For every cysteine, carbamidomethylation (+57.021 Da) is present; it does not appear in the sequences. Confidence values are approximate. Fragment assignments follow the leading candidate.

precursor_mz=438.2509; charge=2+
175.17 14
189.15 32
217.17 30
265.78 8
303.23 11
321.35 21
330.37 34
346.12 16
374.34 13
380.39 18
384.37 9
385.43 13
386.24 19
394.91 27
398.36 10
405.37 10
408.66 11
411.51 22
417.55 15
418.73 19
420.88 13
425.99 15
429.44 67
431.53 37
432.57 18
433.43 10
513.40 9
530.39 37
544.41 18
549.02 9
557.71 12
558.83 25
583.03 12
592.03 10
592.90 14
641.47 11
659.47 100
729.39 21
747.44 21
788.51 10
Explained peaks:
  189.15 a(2)
  217.17 b(2)
  303.23 y(2)
  330.37 b(3) or y(5)++
  394.91 y(6)++
  429.44 p-H2O++
  641.47 y(5)-H2O
  659.47 y(5)
  729.39 b(6)
  788.51 y(6)
Putative peptide: SELKDRK 98%
Mods: none; Formula: C36H66N12O13; Precursor error: +0.0 ppm; Matched intensity: 42%; Bonds covered: 4 of 6; From protein: Centlein isoform X1 (CNTLN, A0A6J0TXT7); Location: 71-77; Stretches of unproven order: L3-D5

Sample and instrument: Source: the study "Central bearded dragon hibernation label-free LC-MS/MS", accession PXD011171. Source species: Pogona vitticeps. Digest: trypsin. Data were collected on Orbitrap Fusion Lumos. Low-resolution MS/MS; allow 0.5 m/z on fragment masses.